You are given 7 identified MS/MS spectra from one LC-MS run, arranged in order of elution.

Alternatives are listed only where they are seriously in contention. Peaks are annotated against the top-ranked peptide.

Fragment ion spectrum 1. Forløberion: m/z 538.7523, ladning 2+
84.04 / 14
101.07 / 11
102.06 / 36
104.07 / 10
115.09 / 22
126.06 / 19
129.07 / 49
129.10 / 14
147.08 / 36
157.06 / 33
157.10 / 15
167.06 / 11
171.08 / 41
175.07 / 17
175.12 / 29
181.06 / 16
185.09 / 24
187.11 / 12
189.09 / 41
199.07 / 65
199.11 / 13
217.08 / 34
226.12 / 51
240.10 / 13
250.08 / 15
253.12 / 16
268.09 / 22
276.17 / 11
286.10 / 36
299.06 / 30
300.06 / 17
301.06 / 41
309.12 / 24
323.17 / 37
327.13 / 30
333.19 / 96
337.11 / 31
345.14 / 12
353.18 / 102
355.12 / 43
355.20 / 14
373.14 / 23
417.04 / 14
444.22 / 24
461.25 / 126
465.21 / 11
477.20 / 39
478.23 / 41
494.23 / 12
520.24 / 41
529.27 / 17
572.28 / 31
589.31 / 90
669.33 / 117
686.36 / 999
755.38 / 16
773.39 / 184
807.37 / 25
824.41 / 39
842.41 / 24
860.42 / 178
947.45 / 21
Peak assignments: y1 at 175.12; y2 at 276.17; y3 at 333.19; y4 at 461.25; y5 at 589.31; y6 at 686.36; y7 at 773.39; y8 at 860.42; y9 at 947.45; b2 at 217.08; y4-NH3 at 444.22; y5-NH3 at 572.28; y6-NH3 at 669.33; y7-H2O at 755.38; y8-H2O at 842.41; b2-H2O at 199.07; b3-H2O at 286.10; b4-H2O at 373.14; a1 at 102.06; a2 at 189.09; internal SS-CO at 147.08; internal SS-H2O at 157.06; internal SP-CO at 157.10; internal SS at 175.07; internal SP at 185.09; internal PQ at 226.12; imm E-H2O at 84.04; imm Q at 101.07
Putative peptide: ESSSPQQGTR (prob. 0.99)
Mass error: +0.6 ppm

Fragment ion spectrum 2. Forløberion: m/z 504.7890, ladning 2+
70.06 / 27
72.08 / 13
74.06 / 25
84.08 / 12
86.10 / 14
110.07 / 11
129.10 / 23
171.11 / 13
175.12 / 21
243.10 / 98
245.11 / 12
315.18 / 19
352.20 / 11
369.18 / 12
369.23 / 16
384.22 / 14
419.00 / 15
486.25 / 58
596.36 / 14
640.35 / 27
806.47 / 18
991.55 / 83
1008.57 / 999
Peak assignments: y1 at 175.12; y3 at 369.23; y5 at 596.36; b6 at 640.35; y3-NH3 at 352.20; y7-NH3 at 806.47; precursor at 1008.57; imm P at 70.06; imm V at 72.08
Putative peptide: NAARVQPPR (prob. 0.90)
Mass error: +1.0 ppm

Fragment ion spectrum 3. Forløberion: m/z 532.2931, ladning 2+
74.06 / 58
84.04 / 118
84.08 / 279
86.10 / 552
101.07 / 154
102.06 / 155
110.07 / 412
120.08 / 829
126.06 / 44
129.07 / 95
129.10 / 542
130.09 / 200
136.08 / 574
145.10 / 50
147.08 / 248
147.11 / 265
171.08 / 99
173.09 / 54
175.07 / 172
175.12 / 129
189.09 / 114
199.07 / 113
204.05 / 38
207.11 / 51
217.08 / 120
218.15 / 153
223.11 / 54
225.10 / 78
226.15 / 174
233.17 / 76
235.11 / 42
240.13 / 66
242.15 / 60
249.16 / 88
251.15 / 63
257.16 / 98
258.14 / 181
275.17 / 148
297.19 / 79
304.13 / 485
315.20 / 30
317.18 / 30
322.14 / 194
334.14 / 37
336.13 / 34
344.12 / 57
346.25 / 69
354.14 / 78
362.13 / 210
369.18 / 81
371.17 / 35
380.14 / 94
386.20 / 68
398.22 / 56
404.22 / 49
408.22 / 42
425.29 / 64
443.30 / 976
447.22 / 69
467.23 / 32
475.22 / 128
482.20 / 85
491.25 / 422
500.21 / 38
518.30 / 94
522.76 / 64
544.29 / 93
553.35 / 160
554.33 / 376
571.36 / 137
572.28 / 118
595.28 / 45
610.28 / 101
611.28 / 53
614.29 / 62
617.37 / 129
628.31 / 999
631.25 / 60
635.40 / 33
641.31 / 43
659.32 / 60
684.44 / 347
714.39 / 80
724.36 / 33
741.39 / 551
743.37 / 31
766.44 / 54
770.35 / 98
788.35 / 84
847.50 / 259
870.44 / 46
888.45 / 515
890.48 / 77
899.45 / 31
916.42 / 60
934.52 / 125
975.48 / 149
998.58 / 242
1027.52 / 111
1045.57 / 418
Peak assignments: y1 at 147.11; y2 at 218.15; y3 at 346.25; y4 at 443.30; y5 at 571.36; y6 at 684.44; y7 at 847.50; b2 at 217.08; b3 at 380.14; y1-H2O at 129.10; y1-NH3 at 130.09; y5-NH3 at 554.33; b2-H2O at 199.07; b3-H2O at 362.13; b4-H2O at 475.22; a1 at 102.06; a2 at 189.09; internal PKA at 297.19; imm E-H2O at 84.04; imm K-NH3 at 84.08; imm L/I at 86.10; imm Q at 101.07; imm Y at 136.08
Putative peptide: ESYLQPKAK (prob. 0.99)
Mass error: +0.6 ppm

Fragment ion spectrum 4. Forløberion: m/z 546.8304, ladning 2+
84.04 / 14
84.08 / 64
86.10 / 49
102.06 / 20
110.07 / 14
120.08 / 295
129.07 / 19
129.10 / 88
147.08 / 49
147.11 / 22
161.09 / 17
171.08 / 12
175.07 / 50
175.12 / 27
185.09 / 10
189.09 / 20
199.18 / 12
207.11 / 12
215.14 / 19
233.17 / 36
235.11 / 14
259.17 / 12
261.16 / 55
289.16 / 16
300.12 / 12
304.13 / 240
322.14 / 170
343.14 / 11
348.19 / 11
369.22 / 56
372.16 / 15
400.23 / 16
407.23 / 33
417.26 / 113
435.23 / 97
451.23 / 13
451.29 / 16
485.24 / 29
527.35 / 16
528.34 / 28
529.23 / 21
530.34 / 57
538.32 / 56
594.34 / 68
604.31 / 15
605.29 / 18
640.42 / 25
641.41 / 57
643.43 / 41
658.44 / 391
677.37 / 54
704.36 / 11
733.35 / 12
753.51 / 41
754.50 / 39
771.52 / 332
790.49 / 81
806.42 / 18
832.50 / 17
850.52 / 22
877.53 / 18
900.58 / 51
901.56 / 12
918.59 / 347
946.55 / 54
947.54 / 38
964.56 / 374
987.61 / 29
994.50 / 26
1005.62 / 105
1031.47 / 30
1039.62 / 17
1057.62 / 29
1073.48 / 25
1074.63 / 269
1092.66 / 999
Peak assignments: y1 at 147.11; y2 at 261.16; y3 at 417.26; y5 at 658.44; y6 at 771.52; y7 at 918.59; y8 at 1005.62; b2 at 175.07; b3 at 322.14; b4 at 435.23; b7 at 832.50; b8 at 946.55; y1-H2O at 129.10; y3-NH3 at 400.23; y4-H2O at 527.35; y5-NH3 at 641.41; y6-NH3 at 754.50; y7-NH3 at 901.56; y7-NH3++ at 451.29; y8-H2O at 987.61; b3-H2O at 304.13; a2 at 147.08; a4 at 407.23; precursor-NH3++ at 538.32; precursor at 1092.66; internal SF-CO at 207.11; internal SF at 235.11; internal SFL at 348.19; imm K-NH3 at 84.08; imm L/I at 86.10; imm F at 120.08
Putative peptide: SSFLIKRNK (prob. 0.99)
Mass error: +1.0 ppm

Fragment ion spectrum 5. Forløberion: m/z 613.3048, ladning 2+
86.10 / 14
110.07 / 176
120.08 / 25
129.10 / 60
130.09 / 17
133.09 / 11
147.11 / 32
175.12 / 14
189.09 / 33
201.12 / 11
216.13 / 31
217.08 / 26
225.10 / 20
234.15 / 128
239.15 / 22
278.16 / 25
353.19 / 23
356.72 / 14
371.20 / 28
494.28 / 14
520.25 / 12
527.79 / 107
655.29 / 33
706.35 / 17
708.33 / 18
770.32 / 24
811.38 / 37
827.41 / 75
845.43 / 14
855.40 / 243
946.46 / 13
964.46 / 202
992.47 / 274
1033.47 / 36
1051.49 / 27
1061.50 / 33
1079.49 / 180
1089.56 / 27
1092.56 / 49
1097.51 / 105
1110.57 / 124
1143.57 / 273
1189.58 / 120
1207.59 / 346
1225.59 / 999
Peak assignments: y1 at 147.11; y2 at 234.15; y3 at 371.20; y6 at 706.35; y9 at 1110.57; b2 at 217.08; b4 at 520.25; b6 at 708.33; b7 at 855.40; b8 at 992.47; b9 at 1079.49; y1-H2O at 129.10; y1-NH3 at 130.09; y2-H2O at 216.13; y3-H2O at 353.19; y7-NH3 at 845.43; y9-H2O at 1092.56; a2 at 189.09; a7 at 827.41; a8 at 964.46; precursor at 1225.59; imm H at 110.07; imm F at 120.08
Putative peptide: DTFRSTFHSK (prob. 0.99)
Mass error: +5.1 ppm

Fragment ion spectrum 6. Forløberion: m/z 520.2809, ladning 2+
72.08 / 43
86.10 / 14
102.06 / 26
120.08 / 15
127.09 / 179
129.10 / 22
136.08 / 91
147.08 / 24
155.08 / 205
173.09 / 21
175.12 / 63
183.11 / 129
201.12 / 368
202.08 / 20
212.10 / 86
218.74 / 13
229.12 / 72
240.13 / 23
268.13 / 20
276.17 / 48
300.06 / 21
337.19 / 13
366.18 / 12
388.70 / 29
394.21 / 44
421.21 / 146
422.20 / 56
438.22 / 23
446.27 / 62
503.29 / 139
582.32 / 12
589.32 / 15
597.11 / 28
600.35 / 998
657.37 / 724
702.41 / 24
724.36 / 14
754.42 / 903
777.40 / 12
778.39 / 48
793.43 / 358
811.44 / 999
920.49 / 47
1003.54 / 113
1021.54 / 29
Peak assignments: y1 at 175.12; y2 at 276.17; y4 at 446.27; y5 at 503.29; y6 at 600.35; y7 at 657.37; y8 at 754.42; y9 at 811.44; b2 at 229.12; y9-H2O at 793.43; b3-H2O at 268.13; b5-H2O at 422.20; a1 at 102.06; a2 at 201.12; internal GP-CO at 127.09; internal GP at 155.08; internal GPG at 212.10; internal PGPGG at 366.18; imm V at 72.08; imm L/I at 86.10
Putative peptide: EVGPGPGGITR (prob. 0.99)
Mass error: +1.4 ppm

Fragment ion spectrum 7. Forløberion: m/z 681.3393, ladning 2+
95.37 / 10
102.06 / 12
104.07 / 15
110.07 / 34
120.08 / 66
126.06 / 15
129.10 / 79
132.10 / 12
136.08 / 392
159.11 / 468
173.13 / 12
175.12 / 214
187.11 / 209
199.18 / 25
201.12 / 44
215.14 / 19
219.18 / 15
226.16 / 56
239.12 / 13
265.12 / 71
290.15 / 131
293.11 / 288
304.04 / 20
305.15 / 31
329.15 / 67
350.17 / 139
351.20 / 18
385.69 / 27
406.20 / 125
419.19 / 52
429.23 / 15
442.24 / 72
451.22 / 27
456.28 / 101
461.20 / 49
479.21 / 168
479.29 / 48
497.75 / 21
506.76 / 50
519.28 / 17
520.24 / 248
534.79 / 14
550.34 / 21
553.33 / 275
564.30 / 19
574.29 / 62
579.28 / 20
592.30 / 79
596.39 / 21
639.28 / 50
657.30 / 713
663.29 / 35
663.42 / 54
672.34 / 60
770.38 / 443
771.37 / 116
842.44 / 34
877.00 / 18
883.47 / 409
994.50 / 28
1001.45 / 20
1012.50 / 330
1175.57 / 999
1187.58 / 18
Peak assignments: y1 at 175.12; y2 at 290.15; y3 at 419.19; y4 at 520.24; y5 at 657.30; y5++ at 329.15; y6 at 770.38; y6++ at 385.69; y7 at 883.47; y7++ at 442.24; y8 at 1012.50; y8++ at 506.76; y9 at 1175.57; b2 at 187.11; b3 at 350.17; b4 at 479.21; b5 at 592.30; b7 at 842.44; y5-H2O at 639.28; y8-H2O at 994.50; y8-H2O++ at 497.75; y9-H2O++ at 579.28; b4-H2O at 461.20; b5-H2O at 574.29; a2 at 159.11; a4 at 451.22; a5 at 564.30; precursor-H2O++ at 672.34; internal HT at 239.12; internal YE-CO at 265.12; internal YE at 293.11; internal YEL at 406.20; internal YELI at 519.28; imm E at 102.06; imm H at 110.07; imm Y at 136.08
Putative peptide: SVYELIHTEDR (prob. 0.99)
Mass error: +1.3 ppm

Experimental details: Sample: Homo sapiens. Sample details: extract: MHC class I immunoprecipitated peptides. Enzyme field: none; sample not digested. The peptides were measured on orbitrap.